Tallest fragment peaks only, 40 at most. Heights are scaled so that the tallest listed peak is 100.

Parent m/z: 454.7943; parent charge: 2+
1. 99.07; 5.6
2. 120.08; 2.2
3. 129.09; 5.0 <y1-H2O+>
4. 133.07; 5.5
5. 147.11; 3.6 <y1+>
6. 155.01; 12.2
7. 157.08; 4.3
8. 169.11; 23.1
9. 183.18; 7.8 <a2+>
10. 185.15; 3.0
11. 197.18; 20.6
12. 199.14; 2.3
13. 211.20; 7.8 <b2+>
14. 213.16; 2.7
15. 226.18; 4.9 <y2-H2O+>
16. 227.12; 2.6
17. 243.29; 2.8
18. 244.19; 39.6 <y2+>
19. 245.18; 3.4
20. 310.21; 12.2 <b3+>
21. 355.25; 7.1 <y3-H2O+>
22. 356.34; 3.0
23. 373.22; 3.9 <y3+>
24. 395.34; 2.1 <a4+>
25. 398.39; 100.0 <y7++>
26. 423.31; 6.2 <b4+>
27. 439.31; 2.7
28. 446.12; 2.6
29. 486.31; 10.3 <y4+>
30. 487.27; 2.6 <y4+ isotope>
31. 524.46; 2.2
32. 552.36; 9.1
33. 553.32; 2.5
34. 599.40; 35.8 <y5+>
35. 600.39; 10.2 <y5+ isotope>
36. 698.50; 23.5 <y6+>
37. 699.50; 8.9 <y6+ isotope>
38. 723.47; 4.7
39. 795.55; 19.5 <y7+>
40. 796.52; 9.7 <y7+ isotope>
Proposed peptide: IPVIIEPK, probability 0.99
Modifications: none; Elemental formula: C44H77N9O11; Monoisotopic mass: 907.5743 Da; Mass error: -0.2 ppm; Intensity explained: 73%; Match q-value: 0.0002; Protein's organism: Ruminiclostridium cellulolyticum; Neutral mass: 907.574 Da; Residues the ladder does not order: none

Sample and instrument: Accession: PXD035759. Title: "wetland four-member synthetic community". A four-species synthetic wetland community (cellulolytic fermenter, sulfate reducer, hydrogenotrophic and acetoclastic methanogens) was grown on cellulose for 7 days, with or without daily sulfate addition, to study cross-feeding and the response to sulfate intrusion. Sample conditions: organism: Ruminiclostridium cellulolyticum + Desulfovibrio vulgaris + Methanospirillum hungatei + Methanosaeta concilii; strain: H10 + Hildenborough + JF-1 + GP6; material: cells (quad-culture cell pellet); medium: modified VM medium with 10 g/L cellulose. The proteins were cleaved with trypsin. Instrument used: LTQ Orbitrap Elite. Fragmentation used: HCD. Fragments were measured at unit resolution, so match them within 0.5 m/z.